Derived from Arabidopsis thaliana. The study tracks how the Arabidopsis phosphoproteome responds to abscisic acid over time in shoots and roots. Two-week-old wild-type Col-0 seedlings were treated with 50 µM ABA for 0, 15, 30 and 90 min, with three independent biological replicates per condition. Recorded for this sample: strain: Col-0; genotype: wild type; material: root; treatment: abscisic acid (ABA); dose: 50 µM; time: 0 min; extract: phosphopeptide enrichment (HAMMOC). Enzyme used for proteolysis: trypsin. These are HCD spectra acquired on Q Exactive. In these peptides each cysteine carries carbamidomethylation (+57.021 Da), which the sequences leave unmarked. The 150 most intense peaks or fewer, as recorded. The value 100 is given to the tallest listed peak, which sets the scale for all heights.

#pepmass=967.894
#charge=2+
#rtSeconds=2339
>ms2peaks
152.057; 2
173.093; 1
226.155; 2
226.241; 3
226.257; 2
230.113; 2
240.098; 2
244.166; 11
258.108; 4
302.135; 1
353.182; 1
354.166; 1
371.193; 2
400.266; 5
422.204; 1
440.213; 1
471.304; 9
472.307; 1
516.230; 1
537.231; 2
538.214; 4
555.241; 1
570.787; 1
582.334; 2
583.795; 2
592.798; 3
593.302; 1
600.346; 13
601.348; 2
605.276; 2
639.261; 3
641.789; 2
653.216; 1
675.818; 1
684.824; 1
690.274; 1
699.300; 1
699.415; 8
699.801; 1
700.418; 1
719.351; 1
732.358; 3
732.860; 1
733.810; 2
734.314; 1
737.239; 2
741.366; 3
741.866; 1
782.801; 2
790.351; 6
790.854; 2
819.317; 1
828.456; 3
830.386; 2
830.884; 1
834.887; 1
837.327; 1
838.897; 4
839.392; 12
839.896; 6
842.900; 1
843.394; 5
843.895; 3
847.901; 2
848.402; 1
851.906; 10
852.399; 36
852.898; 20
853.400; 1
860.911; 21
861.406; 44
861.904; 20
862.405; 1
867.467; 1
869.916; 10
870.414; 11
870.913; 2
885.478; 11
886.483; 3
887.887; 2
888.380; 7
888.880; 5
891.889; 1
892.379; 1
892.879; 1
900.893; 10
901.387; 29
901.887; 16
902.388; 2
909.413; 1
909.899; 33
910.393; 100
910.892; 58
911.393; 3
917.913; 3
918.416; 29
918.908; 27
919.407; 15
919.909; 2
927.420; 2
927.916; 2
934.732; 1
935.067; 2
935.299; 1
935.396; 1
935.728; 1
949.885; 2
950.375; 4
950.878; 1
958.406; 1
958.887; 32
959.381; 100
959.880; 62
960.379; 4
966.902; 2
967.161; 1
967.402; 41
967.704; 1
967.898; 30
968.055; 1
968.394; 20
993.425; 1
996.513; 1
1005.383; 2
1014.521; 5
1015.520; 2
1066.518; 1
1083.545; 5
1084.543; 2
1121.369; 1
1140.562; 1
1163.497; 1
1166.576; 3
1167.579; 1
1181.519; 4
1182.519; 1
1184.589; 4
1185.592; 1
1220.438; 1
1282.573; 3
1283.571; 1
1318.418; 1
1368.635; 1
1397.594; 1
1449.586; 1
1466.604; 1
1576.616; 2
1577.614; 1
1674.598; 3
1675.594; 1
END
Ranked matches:
1. QELS[Phospho]DTS[Phospho]EGEVEARPK, confident
Modifications: phosphorylation on S4 and phosphorylation on S7
Explained intensity: 37%
Backbone bonds with an ion: 13 of 15
Neutral mass: 1933.773 Da
Peaks accounted for: 226.155 y(2)-H2O | 230.113 a(2) | 240.098 b(2)-H2O | 244.166 y(2) | 258.108 b(2) | 353.182 b(3)-H2O | 354.166 b(3)-NH3 | 371.193 b(3) | 400.266 y(3) | 440.213 b(4)-H3PO4 | 471.304 y(4) | 472.307 y(4) M+1 | 555.241 b(5)-H3PO4 | 582.334 y(5)-H2O | 592.798 y(11)-H3PO4²⁺ | 593.302 y(11)-H3PO4²⁺ M+1 | 600.346 y(5) | 601.348 y(5) M+1 | 641.789 y(11)²⁺ | 653.216 b(5) | 699.300 y(12)²⁺ | 699.415 y(6) | 699.801 y(12)²⁺ M+1 | 700.418 y(6) M+1 | 733.810 y(13)-H3PO4²⁺ | 734.314 y(13)-H3PO4²⁺ M+1 | 737.239 b(6)-NH3 | 782.801 y(13)²⁺ | 790.351 y(14)-H3PO4²⁺ | 790.854 y(14)-H3PO4²⁺ M+1 | 828.456 y(7) | 867.467 y(8)-H2O | 885.478 y(8) | 886.483 y(8) M+1 | 958.887 p-H2O²⁺ | 959.381 p-NH3²⁺ | 959.880 p-NH3²⁺ M+1 | 960.379 p-NH3²⁺ M+2 | 967.898 p²⁺ | 968.394 p²⁺ M+1 | 996.513 y(9)-H2O | 1014.521 y(9) | 1015.520 y(9) M+1 | 1083.545 y(10)-H3PO4 | 1084.543 y(10)-H3PO4 M+1 | 1181.519 y(10) | 1182.519 y(10) M+1 | 1184.589 y(11)-H3PO4 | 1185.592 y(11)-H3PO4 M+1 | 1282.573 y(11) | 1283.571 y(11) M+1 | 1318.418 b(11)-NH3 | 1397.594 y(12) | 1466.604 y(13)-H3PO4 | 1674.598 b(14)-NH3 | 1675.594 b(14)-NH3 M+1